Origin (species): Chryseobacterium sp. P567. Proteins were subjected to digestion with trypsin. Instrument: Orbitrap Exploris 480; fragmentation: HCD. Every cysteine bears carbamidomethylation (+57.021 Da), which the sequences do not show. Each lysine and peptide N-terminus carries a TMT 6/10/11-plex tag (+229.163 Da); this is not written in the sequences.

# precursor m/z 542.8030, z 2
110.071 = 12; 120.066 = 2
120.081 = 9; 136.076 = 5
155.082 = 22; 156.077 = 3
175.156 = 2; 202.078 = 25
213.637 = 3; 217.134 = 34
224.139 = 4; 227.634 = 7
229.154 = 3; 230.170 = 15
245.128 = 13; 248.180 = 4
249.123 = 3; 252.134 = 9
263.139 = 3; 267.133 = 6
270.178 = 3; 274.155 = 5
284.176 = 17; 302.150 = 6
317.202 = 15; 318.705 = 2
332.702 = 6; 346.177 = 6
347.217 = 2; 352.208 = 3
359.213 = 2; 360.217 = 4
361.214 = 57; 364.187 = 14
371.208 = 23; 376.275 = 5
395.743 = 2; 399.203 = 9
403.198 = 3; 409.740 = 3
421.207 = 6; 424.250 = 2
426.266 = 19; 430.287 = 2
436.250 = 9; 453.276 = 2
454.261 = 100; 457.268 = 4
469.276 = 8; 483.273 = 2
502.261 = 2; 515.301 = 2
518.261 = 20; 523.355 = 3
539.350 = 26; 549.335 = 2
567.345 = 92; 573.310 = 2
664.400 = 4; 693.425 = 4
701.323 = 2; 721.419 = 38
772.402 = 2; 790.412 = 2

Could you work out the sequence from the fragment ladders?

Given a precursor m/z of 542.8030 and a charge of 2+, the neutral mass equals 1083.591 Da.

Reading the y ions from the C-terminus, with water plus a proton (19.018) as the start:
y1 120.066: +101.048 = T
y2 267.133: +147.067 = F
y3 364.187: +97.054 = P
y4 421.207: +57.020 = G
y5 518.261: +97.054 = P
Delta mass, final y ion to intact peptide (MH+): 566.34 = residues left unassigned

From a start of one proton (1.007), the b ions read from the N-terminal end:
b1 317.202: +316.195 = S with the terminal +229.16
b2 454.261: +137.059 = H
b3 567.345: +113.084 = L/I
b4 664.400: +97.055 = P
b5 721.419: +57.019 = G
What remains between the final b ion and the whole peptide (MH+, less water)? 345.17 = residues left unassigned

This spectrum was matched to SHLPGPFT, which has a computed mass of 1083.592 Da. Caveat: nothing in these steps tells L from I.

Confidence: 99%
Assigned peaks: 120.066 is y1, 267.133 is y2, 364.187 is y3, 421.207 is y4, 518.261 is y5, 317.202 is b1, 454.261 is b2, 567.345 is b3, 664.400 is b4, 332.702 is b4++, 721.419 is b5, 361.214 is b5++, 409.740 is b6++, 483.273 is b7++, 249.123 is y2-H2O, 346.177 is y3-H2O, 403.198 is y4-H2O, 436.250 is b2-H2O, 549.335 is b3-H2O, 352.208 is b5-H2O++, 426.266 is a2, 539.350 is a3, 693.425 is a5, 155.082 is int. PG, 217.134 is int. PF-CO, 245.128 is int. PF, 252.134 is int. PGP, 302.150 is int. GPF, 399.203 is int. PGPF, 110.071 is immonium H, 120.081 is immonium F, 230.170 is intact tag